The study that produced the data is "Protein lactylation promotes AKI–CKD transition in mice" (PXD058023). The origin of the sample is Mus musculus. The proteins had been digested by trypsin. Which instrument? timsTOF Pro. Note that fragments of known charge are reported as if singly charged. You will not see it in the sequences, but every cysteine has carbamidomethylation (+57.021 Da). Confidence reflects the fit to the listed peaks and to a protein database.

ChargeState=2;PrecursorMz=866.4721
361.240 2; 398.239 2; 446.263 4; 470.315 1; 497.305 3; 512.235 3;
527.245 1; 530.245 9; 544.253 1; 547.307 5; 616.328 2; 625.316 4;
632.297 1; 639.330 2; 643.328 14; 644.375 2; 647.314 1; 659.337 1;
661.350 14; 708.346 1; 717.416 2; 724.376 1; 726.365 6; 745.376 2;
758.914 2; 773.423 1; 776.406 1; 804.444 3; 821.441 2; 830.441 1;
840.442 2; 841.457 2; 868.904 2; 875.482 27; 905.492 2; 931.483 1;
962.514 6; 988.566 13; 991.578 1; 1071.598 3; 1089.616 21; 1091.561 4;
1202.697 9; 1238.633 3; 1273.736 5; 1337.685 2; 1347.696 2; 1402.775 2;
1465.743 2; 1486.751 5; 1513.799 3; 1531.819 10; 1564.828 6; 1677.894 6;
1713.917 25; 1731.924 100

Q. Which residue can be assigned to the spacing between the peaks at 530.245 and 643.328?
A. Delta = 113.083; match: leucine or isoleucine (L/I) (residue mass 113.084).

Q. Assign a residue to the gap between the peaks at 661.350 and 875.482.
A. A difference of 214.132 is observed; it matches lysine (K) with hydroxyisobutyrylation, residue mass 214.132.

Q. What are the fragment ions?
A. y4 446.263 | y5 547.307 | y6 661.350 | y7 875.482 | y8 988.566 | y9 1089.616 | y10 1202.697 | y11 1273.736 | y12 1402.775 | y13 1531.819 | b5 530.245 | b6 643.328 | b9 1071.598 | y13-H2O 1513.799 | b5-H2O 512.235 | b6-H2O 625.316 | b7-H2O 726.365 | precursor 1731.924

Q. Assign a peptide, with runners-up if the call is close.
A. TVEEALTIK(+86.04)NTDIAK [probable]

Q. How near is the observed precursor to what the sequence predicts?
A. Against the calculated m/z of 866.4724, the error is -0.3 ppm.

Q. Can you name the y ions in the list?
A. y4, y5, y6, y7, y8, y9, y10, y11, y12 and y13.

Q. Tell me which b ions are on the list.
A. b5, b6 and b9.

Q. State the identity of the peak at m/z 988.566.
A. At m/z 988.566 the ion is y8, which denotes the last 8 residues (IKNTDIAK), charge 1+.